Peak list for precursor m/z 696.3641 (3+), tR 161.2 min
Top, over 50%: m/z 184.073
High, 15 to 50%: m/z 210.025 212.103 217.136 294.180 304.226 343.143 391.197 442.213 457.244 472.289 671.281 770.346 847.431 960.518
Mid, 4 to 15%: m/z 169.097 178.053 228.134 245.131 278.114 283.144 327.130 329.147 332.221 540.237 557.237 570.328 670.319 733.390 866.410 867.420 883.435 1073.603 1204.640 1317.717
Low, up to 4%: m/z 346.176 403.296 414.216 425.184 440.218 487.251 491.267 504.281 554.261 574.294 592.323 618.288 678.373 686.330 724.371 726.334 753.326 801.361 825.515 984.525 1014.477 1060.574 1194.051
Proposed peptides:
- NVDPNMVLMLLNYLYFK: 99%
Mods: none
Monoisotopic mass: 2086.0631 Da
Explained intensity: 48%
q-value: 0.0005
Source protein: Heparin cofactor 2 (LOC106603687, A0A1S3RLE8)
Order taken from the database: N1-D3, P4-N5, F16-K17
Ion assignments: 294.180 y2, 327.130 DPN internal, 329.147 b3, 343.143 PNM internal, 391.197 LNY internal, 440.218 y3-NH3, 442.213 PNMV internal, 457.244 y3, 504.281 LLNY internal, 540.237 b5, 554.261 NYLY internal, 570.328 y4, 671.281 b6, 733.390 y5, 753.326 b7-NH3, 770.346 b7, 847.431 y6, 866.410 b8-NH3, 883.435 b8, 960.518 y7, 1014.477 b9, 1073.603 y8, 1204.640 y9, 1317.717 y10

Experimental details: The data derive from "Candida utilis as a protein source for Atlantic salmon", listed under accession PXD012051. Organism: Salmo salar. Protease for the digest: trypsin. The instrument in this experiment was Q Exactive.